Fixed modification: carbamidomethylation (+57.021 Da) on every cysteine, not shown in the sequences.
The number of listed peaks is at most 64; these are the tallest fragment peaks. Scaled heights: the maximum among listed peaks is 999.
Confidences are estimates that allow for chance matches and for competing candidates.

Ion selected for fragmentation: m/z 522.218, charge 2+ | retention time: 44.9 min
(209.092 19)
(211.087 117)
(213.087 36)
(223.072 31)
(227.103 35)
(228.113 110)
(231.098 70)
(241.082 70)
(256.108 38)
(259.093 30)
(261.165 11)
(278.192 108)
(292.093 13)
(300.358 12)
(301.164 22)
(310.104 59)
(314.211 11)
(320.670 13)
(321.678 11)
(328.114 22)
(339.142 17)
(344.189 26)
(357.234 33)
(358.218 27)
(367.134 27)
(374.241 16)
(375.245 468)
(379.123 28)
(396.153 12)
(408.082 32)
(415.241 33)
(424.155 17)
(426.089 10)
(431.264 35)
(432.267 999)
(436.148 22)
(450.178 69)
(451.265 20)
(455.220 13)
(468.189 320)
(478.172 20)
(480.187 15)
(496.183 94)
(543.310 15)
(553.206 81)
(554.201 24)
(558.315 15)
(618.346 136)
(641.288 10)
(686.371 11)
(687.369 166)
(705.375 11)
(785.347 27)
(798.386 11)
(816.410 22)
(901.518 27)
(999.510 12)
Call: EES(+79.97)WGPPR(+6.02), probability 99%
Matched intensity: 61%
Backbone bonds with an ion: 5 of 7
Species: Homo sapiens
Observed mass: 1042.421 Da
Stretches of unproven order: P7-R8
Interpreted peaks:
231.098,a2
241.082,b2-H2O
259.093,b2
261.165,y2-NH3
278.192,y2
301.164,y5-NH3^2
328.114,b3-H3PO4
344.189,y6-H3PO4^2
357.234,y3-H2O
358.218,y3-NH3
375.245,y3
408.082,b3-H2O
415.241,y4-NH3
426.089,b3
432.267,y4
618.346,y5
687.369,y6-H3PO4
785.347,y6
816.410,y7-H3PO4

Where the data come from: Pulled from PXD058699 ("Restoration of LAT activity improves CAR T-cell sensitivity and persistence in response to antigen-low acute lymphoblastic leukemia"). Sample: Homo sapiens. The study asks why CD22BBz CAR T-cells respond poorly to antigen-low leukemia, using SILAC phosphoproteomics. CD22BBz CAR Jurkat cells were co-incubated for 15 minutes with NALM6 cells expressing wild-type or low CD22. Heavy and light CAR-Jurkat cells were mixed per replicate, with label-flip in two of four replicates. Recorded for this sample: strain: Jurkat (CD22BBz CAR clone) co-incubated with NALM6; material: cells; time: 15 min co-incubation; extract: phosphopeptides (TiO2 and Fe-NTA enrichment); fraction: high pH fraction 6. Digest: trypsin. Mass spectrometer: Q Exactive HF-X. Fragmentation method: HCD.